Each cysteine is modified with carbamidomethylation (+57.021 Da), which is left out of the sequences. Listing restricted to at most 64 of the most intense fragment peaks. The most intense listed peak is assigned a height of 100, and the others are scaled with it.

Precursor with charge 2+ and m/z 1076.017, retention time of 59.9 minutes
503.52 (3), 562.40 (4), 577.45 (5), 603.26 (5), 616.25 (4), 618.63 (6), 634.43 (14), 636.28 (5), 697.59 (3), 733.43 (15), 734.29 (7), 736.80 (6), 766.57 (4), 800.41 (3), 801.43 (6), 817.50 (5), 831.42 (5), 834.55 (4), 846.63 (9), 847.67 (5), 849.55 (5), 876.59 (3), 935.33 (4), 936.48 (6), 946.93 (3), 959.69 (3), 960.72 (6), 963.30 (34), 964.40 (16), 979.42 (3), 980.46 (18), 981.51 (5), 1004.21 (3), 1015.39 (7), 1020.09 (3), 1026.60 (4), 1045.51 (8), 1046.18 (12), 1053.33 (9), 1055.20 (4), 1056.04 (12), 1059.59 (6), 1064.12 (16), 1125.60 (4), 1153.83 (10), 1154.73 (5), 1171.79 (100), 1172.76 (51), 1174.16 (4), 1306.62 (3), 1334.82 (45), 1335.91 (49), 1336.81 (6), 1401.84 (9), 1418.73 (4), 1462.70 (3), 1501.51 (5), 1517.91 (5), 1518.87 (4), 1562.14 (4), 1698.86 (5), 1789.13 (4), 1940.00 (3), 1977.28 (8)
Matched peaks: y11+ (1171.79), y11+ iso1 (1172.76), y12+ (1334.82), b8+ (980.46), y7+ (733.43), y6+ (634.43), y11-H2O+ (1153.83), b12-NH3+ (1401.84), y8+ (846.63), y7+ iso1 (734.29), b9-H2O+ (1059.59), b7+ (817.50), b13+ (1517.91), y8+ iso1 (847.67), b8+ iso1 (981.51), y5+ (577.45), b12+ (1418.73), a5+ (562.40), b13+ iso1 (1518.87), b7-NH3+ (800.41), y9+ (959.69)
Best candidate: MDVDENLYPDLLVGSLSDR, firm, 99%
Modified residues: none | Molecular formula: C92H147N23O34S | Monoisotopic mass: 2150.0201 Da | Matched intensity: 51% | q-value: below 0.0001 | Measured neutral mass: 2150.019 Da

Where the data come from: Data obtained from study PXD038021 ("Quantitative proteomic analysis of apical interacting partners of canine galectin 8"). Sample: Canis lupus familiaris. Proteins were proteolysed with trypsin. The instrument was LTQ Orbitrap Elite, and the fragmentation method was CID. Fragment masses are of low resolution, good to about 0.5 m/z.